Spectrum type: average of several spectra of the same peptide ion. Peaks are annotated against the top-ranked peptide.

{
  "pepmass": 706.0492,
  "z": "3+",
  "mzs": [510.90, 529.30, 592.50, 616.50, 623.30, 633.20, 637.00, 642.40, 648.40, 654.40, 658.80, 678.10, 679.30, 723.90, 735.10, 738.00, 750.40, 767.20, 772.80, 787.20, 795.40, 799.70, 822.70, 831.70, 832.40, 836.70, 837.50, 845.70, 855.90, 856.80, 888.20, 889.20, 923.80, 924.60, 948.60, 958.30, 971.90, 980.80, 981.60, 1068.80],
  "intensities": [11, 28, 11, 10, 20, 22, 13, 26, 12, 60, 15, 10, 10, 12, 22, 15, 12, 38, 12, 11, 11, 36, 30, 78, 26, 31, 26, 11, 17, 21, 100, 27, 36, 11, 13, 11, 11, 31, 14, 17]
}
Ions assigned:
510.90 → y9^2
529.30 → y4
637.00 → y11^2
642.40 → y5
654.40 → y17^3
738.00 → b14^2
767.20 → y13^2
831.70 → y14^2
836.70 → y7
888.20 → y15^2
923.80 → y16^2
980.80 → y17^2
First choice: GVNAIELM[Oxidation]HDAIGHILQLR [0.99]
Chemical formula: C92H154N28O27S
Bonds covered: 10 of 18
Taxon: Escherichia coli

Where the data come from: Origin (species): Escherichia coli. Fragmentation by CID. The fragment scans are low resolution (about ±0.5 m/z).